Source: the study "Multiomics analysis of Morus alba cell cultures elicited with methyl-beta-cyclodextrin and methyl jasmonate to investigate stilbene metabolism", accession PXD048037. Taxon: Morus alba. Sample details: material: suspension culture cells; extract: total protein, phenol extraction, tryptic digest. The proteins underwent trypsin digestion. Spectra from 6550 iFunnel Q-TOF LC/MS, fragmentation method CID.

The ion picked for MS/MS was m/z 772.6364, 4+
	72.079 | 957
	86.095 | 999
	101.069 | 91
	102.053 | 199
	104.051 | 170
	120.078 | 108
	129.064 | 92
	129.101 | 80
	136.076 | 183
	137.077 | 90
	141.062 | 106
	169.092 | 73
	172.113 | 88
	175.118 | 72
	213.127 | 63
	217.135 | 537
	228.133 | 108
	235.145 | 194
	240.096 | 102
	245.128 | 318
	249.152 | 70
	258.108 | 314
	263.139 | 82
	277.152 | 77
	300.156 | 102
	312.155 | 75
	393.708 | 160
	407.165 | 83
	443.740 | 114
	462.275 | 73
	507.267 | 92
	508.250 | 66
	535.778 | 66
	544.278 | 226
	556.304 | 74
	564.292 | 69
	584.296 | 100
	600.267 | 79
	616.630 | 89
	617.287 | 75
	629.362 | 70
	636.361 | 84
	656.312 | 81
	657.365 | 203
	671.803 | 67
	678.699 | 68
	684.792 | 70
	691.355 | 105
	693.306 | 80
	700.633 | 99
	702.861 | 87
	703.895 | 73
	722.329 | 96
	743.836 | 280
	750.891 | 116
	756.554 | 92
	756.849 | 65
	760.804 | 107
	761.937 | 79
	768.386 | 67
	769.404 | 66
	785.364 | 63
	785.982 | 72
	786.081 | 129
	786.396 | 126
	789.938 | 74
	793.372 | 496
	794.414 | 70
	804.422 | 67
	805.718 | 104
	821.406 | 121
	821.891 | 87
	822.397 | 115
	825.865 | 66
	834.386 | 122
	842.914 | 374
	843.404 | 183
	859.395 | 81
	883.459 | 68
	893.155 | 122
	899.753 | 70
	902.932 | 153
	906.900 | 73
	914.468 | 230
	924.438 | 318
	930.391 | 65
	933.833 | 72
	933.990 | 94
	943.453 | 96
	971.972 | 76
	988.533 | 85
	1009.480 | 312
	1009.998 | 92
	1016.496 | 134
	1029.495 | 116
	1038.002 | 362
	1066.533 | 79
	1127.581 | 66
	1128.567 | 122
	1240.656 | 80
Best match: MILDAIEQVGGIYVVTADHGNAEDMVK(+43.01)R (confidence 85%)
Chemical formula: C132H215N37O44S2; Theoretical neutral mass: 3086.5165 Da; Precursor mass error: -0.0 ppm; Matched intensity: 57%; Backbone bonds with an ion: 15 of 27; Residues the ladder does not order: M1-I2, L3-A5, A17-E23, D24-K27
Explained peaks: y1 = 175.118, y5 = 691.355, y12^2+ = 693.306, y13^2+ = 743.836, y14^2+ = 793.372, y15^2+ = 842.914, y16^2+ = 924.438, y16^3+ = 616.630, y18^2+ = 1009.480, y19^2+ = 1038.002, b2 = 245.128, b5 = 544.278, b6 = 657.365, b7 = 786.396, b8 = 914.468, b11 = 1127.581, b12 = 1240.656, y12-NH3^2+ = 684.792, y15-NH3^2+ = 834.386, y17-H2O^2+ = 971.972, y19-NH3^2+ = 1029.495, a2 = 217.135, precursor-NH3^4+ = 768.386, int. QV = 228.133, int. YV-CO = 235.145, int. EQ-H2O = 240.096, int. EQ = 258.108, int. YV = 263.139, int. IY = 277.152, int. LDA = 300.156, V immonium = 72.079, L/I immonium = 86.095, M immonium = 104.051, Y immonium = 136.076